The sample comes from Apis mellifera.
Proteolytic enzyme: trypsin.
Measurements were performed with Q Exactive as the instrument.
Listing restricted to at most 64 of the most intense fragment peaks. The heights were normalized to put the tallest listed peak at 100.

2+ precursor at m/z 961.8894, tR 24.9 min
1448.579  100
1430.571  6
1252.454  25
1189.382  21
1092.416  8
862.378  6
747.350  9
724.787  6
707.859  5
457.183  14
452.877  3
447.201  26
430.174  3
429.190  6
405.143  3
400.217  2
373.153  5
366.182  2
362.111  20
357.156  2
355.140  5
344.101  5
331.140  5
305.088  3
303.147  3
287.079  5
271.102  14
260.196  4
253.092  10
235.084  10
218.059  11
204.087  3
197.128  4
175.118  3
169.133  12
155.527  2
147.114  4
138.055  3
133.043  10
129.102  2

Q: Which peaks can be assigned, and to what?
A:
| m/z | ion |
|---|---|
| 129.102 | y1-H2O+ |
| 133.043 | immonium C(cam) |
| 147.114 | y1+ |
| 169.133 | internal PV-CO |
| 197.128 | internal PV |
| 218.059 | internal C[Carbamidomethyl]G |
| 260.196 | y2+ |
| 287.079 | b3-H2O+ |
| 305.088 | b3+ |
| 331.140 | internal C[Carbamidomethyl]GI |
| 344.101 | b4-H2O+ |
| 357.156 | internal PVC[Carbamidomethyl] |
| 362.111 | b4+ |
| 457.183 | b5-H2O+ |
| 724.787 | y12++ |
| 747.350 | y6+ |
| 862.378 | y7+ |
| 1092.416 | y9+ |
| 1252.454 | y10+ |
| 1430.571 | y12-H2O+ |
| 1448.579 | y12+ |

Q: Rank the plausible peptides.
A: GSC[Carbamidomethyl]GIPVC[Carbamidomethyl]DDDNEEDIK - almost certain

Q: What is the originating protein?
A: Uncharacterized protein LOC551765 (551765, A0A7M7GTU5), residues 258 to 274.